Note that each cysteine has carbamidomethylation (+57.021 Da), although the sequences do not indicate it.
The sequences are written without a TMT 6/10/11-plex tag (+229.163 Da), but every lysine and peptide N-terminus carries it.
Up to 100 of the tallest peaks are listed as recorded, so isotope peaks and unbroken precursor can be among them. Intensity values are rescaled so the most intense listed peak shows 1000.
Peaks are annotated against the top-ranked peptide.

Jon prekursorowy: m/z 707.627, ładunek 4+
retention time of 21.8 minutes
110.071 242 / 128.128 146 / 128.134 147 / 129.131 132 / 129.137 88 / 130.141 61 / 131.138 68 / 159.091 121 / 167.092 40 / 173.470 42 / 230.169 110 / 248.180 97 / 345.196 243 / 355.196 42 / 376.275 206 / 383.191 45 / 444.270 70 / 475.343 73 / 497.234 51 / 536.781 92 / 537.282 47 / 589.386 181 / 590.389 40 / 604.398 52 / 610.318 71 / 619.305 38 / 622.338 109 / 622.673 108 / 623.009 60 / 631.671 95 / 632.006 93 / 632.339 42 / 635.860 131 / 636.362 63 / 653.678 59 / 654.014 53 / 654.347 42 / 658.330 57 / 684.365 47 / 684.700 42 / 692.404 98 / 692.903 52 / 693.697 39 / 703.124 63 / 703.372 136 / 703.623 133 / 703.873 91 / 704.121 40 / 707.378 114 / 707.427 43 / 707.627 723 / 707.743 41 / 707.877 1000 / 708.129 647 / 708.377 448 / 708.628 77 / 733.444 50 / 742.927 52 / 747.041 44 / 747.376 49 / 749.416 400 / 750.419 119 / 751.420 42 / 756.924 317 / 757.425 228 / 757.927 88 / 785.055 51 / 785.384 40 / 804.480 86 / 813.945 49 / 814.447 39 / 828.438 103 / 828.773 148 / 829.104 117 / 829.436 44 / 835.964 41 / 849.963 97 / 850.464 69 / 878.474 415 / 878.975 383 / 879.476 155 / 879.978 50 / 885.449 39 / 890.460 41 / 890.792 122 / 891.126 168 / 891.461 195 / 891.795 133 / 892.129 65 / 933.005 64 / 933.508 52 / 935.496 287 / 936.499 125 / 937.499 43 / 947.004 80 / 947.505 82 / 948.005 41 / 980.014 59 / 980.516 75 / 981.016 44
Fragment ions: 376.275 -> y1+ +K, 475.343 -> y2+ +V, 589.386 -> y3+ +N, 749.416 -> y4+ +C, 935.496 -> y5+ +W, 536.781 -> y6++ +H, 658.330 -> y8++ +WG, 828.438 -> y17+++, 345.196 -> b1+ +N(+0.98), 444.270 -> b4++ +GKQ, 635.860 -> b8++, 692.404 -> b9++ +L, 756.924 -> b10++ +E, 849.963 -> b11++ +W, 878.474 -> b12++ +G, 947.004 -> b13++ +H, 631.671 -> b13+++, 693.697 -> b14+++ +W, 747.041 -> b15+++ +C, 785.055 -> b16+++ +N, 703.124 -> precursor-H2O++++, 703.372 -> precursor-NH3++++, 707.627 -> precursor++++, 110.071 -> H immonium, 159.091 -> W immonium, 230.169 -> cleaved tag, 128.128 -> reporter ion, 128.134 -> reporter ion, 129.131 -> reporter ion, 129.137 -> reporter ion, 130.141 -> reporter ion, 131.138 -> reporter ion, 537.282 -> y6++ 13C, 590.389 -> y3+ 13C, 632.006 -> b13+++ 13C, 632.339 -> b13+++ 13C2, 636.362 -> b8++ 13C, 692.903 -> b9++ 13C, 703.623 -> precursor-NH3++++ 13C, 703.873 -> precursor-NH3++++ 13C2, 704.121 -> precursor-NH3++++ 13C3, 707.877 -> precursor++++ 13C, 708.129 -> precursor++++ 13C2, 708.377 -> precursor++++ 13C3, 747.376 -> b15+++ 13C, 750.419 -> y4+ 13C, 751.420 -> y4+ 13C2, 757.425 -> b10++ 13C, 757.927 -> b10++ 13C2, 785.384 -> b16+++ 13C, 828.773 -> y17+++ 13C, 829.104 -> y17+++ 13C2, 829.436 -> y17+++ 13C3, 850.464 -> b11++ 13C, 878.975 -> b12++ 13C, 879.476 -> b12++ 13C2, 879.978 -> b12++ 13C3, 936.499 -> y5+ 13C, 937.499 -> y5+ 13C2, 947.505 -> b13++ 13C, 948.005 -> b13++ 13C2
Candidate: N(+0.98)GKQPTGQLEWGHWCNVK - confident
Calculated mass: 2826.4844 Da
Bonds covered: 12 of 17
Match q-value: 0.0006
Protein: Glucanase (CTHT_0050750, G0SD43)
Residues the ladder does not order: G2-Q4, P5-Q8

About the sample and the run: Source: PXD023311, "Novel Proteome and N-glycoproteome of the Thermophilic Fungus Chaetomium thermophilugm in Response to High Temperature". Source organism: Thermochaetoides thermophila. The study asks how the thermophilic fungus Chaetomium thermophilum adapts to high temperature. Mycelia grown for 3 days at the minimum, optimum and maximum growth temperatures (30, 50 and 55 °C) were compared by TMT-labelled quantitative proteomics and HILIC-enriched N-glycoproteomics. Sample details: strain: CGMCC 3.17990; material: mycelium; medium: CCM medium; time: 3 days growth; temperature: 30, 50 and 55 °C mixed in one TMT set; fraction: 10. The sample was digested using trypsin. How were the spectra acquired? On Q Exactive Plus, using HCD.